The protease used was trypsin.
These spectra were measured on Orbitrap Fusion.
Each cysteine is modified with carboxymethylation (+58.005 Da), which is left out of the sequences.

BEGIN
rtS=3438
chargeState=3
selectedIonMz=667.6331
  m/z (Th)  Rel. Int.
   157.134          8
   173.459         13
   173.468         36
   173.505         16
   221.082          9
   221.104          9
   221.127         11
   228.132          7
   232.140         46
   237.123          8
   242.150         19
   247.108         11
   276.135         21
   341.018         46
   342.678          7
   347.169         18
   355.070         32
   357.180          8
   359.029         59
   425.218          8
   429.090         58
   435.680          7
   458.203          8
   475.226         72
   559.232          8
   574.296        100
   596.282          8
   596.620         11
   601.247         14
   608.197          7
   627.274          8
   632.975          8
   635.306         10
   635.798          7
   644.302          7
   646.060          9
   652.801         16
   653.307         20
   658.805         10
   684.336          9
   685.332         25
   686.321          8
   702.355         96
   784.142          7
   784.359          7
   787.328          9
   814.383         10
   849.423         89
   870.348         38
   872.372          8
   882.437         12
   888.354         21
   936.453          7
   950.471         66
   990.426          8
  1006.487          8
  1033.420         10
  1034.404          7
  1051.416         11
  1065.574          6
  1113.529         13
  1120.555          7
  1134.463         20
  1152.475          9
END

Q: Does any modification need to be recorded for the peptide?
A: No modifications to list.

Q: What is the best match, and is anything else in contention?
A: LQDEDEGTYTFQVQDGR (99%)

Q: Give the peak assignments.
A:
y2 232.14
b2 242.15
internal FQ 276.14
y6-H2O^2 342.68
y3 347.17
b3 357.18
y7^2 425.22
y4-NH3 458.20
y4 475.23
y5 574.30
b5 601.25
y6-H2O 684.34
y6-NH3 685.33
y6 702.36
y7 849.42
b8-H2O 870.35
b8 888.35
y8 950.47
b9-H2O 1033.42
b9-NH3 1034.40
b9 1051.42
y9 1113.53
b10-H2O 1134.46
b10 1152.48

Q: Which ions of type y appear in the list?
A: y2, y3, y4, y5, y6, y7, y8 and y9.

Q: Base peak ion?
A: m/z: 574.296 | Ion: y5 | Description: the last 5 residues (VQDGR), charge 1+